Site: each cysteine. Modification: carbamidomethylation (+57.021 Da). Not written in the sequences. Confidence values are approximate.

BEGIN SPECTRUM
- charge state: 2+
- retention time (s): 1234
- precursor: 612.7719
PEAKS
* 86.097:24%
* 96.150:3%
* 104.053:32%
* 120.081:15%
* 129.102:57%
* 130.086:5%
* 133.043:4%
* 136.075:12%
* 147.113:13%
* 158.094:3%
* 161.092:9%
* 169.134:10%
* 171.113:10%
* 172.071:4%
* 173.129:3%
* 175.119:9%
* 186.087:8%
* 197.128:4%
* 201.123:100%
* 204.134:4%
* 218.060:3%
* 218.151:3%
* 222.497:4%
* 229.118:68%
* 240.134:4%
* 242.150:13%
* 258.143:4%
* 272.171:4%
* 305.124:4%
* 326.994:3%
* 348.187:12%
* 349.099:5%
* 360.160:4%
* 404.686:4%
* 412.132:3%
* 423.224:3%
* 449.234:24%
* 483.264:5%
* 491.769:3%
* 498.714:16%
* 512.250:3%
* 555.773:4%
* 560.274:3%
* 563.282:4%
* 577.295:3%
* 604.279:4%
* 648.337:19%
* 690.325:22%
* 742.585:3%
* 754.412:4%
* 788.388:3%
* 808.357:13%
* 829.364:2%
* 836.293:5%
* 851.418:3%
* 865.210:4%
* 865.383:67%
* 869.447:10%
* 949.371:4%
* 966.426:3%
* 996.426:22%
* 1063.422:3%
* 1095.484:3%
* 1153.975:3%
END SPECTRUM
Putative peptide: DLMGCAQTGSGK
Reliability: 0.99
Not ruled out: n/a
Modified residues: only the fixed ones | Calculated mass: 1223.5275 Da | Mass error: +1.5 ppm | Protein: RNA helicase (PSYICH_LOCUS15060, A0A9P0D6S9) | Protein positions: 293-304
Fragment ions: 86.097 -> imm. L/I, 104.053 -> imm. M, 129.102 -> y1-H2O, 130.086 -> y1-NH3, 133.043 -> imm. C(cam), 147.113 -> y1, 201.123 -> a2, 204.134 -> y2, 218.060 -> internal GC, 229.118 -> b2, 348.187 -> y4, 349.099 -> internal MGC, 360.160 -> b3, 404.686 -> y8 2+, 449.234 -> y5, 498.714 -> y10 2+, 560.274 -> y6-NH3, 577.295 -> y6, 648.337 -> y7, 808.357 -> y8, 865.383 -> y9, 996.426 -> y10

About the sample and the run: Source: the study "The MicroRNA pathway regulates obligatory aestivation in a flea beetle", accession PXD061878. Source species: Psylliodes chrysocephalus. The sample: material: whole body, adult females (pool of 4). Digested with trypsin. Instrument = Q Exactive; fragmentation = HCD.